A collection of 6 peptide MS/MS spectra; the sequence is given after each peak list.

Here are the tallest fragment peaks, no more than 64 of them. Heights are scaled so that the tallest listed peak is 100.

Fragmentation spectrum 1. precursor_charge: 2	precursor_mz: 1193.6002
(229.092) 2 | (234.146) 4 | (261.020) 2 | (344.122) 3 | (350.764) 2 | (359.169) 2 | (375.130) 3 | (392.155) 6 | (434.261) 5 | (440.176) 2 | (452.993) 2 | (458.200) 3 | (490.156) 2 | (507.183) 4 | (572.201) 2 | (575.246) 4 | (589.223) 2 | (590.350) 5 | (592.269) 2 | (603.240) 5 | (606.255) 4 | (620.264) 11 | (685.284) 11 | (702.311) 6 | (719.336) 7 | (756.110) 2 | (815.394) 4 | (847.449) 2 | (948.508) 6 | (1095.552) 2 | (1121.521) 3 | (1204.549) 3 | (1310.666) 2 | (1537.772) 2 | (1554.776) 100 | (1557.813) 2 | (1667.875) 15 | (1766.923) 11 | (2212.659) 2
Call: LDNNYVLPFNTFTQEGVTVSK 99%
From protein: Hypothetical lipoprotein (Fjoh_0405, A5FMX3)
Taxon: Flavobacterium johnsoniae
Residues whose order the peaks leave open: L1-Y5, P8-F9, N10-T11, Q14-E15, G16-V17, T18-V19, S20-K21
Matched peaks: 229.09 internal NN, 234.15 y2, 344.12 internal DNN, 359.17 internal PFN, 392.16 internal NNY, 434.26 y4, 440.18 b4-NH3, 507.18 internal DNNY, 590.35 y6, 592.27 a5, 603.24 b5-NH3, 620.26 b5, 702.31 b6-NH3, 719.34 b6, 815.39 b7-NH3, 847.45 y8, 948.51 y9, 1095.55 y10, 1310.67 y12, 1537.77 y14-NH3, 1554.78 y14, 1667.88 y15, 1766.92 y16

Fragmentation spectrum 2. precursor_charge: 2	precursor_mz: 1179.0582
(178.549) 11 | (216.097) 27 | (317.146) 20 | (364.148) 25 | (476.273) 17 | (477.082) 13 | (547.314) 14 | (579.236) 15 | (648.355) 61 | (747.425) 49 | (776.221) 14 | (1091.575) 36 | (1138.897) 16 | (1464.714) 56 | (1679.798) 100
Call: SQTFDVSQGNSDSSAVVTASEIK 90%
From protein: Uncharacterized protein (SAMN05444388_10628, A0A1M5PS38)
Taxon: Flavobacterium johnsoniae
Residues whose order the peaks leave open: S1-Q2, F4-D5, S7-Q8, G9-D12, S13-V16, S20-K23
Matched peaks: 216.10 b2, 317.15 b3, 364.15 internal TFD, 476.27 y4, 547.31 y5, 579.24 b5, 648.36 y6, 747.43 y7, 1091.58 y11, 1464.71 y15, 1679.80 y17

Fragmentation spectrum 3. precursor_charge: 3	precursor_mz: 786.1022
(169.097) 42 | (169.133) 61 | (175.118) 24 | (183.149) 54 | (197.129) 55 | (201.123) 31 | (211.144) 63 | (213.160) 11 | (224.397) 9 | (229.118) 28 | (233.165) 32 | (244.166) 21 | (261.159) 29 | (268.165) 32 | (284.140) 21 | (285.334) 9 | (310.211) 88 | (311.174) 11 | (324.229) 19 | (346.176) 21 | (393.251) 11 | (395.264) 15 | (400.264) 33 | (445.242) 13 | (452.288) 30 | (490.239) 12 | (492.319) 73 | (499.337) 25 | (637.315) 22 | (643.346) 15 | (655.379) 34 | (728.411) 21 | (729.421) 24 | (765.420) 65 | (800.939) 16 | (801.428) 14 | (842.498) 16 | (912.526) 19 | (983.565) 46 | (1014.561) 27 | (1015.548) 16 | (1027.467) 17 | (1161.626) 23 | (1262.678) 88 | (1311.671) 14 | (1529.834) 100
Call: LDFPVLAAPAVTFGDITEVPKR 99%
From protein: RagB/SusD domain protein (Fjoh_0404, A5FMX2)
Taxon: Flavobacterium johnsoniae
Residues whose order the peaks leave open: L1-D2, F3-A7, P9-V11, G14-D15, T17-E18, P20-K21
Matched peaks: 175.12 y1, 201.12 a2, 229.12 b2, 268.17 internal PAV, 310.21 internal PVL, 400.26 y3, 452.29 internal PVLAA, 499.34 y4, 729.42 y6, 765.42 y14²⁺, 800.94 y15²⁺, 842.50 y7, 1014.56 y9, 1161.63 y10, 1262.68 y11, 1529.83 y14

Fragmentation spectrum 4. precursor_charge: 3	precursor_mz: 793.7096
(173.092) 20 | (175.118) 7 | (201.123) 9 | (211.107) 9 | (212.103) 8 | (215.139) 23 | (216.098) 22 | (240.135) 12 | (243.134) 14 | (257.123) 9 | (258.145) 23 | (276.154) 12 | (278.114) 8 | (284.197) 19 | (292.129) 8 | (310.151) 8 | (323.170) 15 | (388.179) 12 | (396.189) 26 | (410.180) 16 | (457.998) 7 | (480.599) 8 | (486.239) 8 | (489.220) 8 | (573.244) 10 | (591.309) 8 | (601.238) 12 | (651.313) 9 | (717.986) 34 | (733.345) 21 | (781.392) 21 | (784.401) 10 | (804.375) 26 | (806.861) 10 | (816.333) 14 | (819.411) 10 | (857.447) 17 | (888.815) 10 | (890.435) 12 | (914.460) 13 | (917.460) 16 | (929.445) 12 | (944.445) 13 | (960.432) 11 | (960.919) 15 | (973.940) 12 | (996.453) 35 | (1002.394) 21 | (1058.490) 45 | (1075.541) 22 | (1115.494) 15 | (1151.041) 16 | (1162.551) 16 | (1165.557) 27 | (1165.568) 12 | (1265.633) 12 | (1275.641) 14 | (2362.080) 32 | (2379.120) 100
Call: GENHYSQWIVNHYQYAIEK 90%
From protein: Glycosyl-hydrolase 97 C-terminal, oligomerisation (SAMN05444388_101545, A0A1M5GSK7)
Taxon: Flavobacterium johnsoniae
Residues whose order the peaks leave open: G1-Y5, S6-Q7, N11-H12, Y13-Y15, A16-I17, E18-K19
Matched peaks: 258.15 y2-H2O, 276.15 y2, 573.24 a5, 601.24 b5, 733.35 b12²⁺, 816.33 b7, 914.46 y7, 960.43 b15²⁺, 1002.39 b8, 1115.49 b9, 1165.57 y9, 2379.12 prec

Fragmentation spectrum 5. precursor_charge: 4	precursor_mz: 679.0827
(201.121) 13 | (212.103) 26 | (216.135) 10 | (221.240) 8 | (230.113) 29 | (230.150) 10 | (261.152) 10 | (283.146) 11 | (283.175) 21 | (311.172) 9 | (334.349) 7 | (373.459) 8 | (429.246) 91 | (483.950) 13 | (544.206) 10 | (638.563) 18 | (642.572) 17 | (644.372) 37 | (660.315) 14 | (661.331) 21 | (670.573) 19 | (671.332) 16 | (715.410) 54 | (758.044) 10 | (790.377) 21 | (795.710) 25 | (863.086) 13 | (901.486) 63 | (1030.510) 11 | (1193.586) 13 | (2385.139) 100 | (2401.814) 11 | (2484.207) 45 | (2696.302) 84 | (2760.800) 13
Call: AGTVDTKAEQEDKFYEWASKPANK 90%
From protein: Dipeptidyl-peptidase (SAMN05444388_103407, A0A1M5LBB3)
Taxon: Flavobacterium johnsoniae
Residues whose order the peaks leave open: A1-T3, D5-F14, Y15-E16, S19-K20, P21-A22, N23-K24
Matched peaks: 201.12 internal TV, 212.10 b3-H2O, 216.14 internal SK, 230.11 b3, 230.15 internal TK, 261.15 y2, 311.17 b4-H2O, 429.25 y4, 644.37 y6, 715.41 y7, 795.71 y20³⁺, 901.49 y8, 1193.59 y10, 2385.14 y20, 2484.21 y21

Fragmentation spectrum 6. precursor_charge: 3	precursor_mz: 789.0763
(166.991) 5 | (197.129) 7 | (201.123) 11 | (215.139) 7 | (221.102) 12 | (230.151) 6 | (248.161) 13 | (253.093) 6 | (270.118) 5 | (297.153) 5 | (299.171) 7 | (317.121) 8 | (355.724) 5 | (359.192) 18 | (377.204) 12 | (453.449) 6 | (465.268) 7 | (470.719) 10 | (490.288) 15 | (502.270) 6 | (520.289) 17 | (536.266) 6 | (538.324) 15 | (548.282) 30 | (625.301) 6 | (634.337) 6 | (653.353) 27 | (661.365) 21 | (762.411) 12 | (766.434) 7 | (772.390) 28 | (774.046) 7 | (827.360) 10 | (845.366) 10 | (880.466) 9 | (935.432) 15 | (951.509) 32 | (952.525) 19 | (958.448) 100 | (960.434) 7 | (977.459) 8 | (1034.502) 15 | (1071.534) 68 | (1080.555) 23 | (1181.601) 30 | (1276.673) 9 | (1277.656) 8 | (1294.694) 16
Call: KTNPDDSSLILTEANLYLETK 99%
From protein: Tetratricopeptide repeat-containing protein (SAMN05444388_105333, A0A1M5PDG3)
Taxon: Flavobacterium johnsoniae
Residues whose order the peaks leave open: K1-T2, N3-S8, T20-K21
Matched peaks: 197.13 internal LT-H2O, 201.12 internal SL, 215.14 internal LT, 230.15 b2, 248.16 y2, 299.17 internal ANL, 359.19 y3-H2O, 377.20 y3, 470.72 b9-H2O²⁺, 490.29 y4, 536.27 b10²⁺, 634.34 b12-H2O²⁺, 653.35 y5, 766.43 y6, 827.36 b8-H2O, 845.37 b8, 880.47 y7, 951.51 y8, 958.45 b9, 1071.53 b10, 1080.56 y9, 1181.60 y10, 1276.67 y11-H2O, 1277.66 y11-NH3, 1294.69 y11

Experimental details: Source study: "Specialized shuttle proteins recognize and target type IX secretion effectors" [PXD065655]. The origin of the sample is Flavobacterium johnsoniae. Proteolysis: trypsin. The instrument used was Q Exactive Plus. Fragment peaks have been charge-reduced to 1+ wherever their charge could be determined.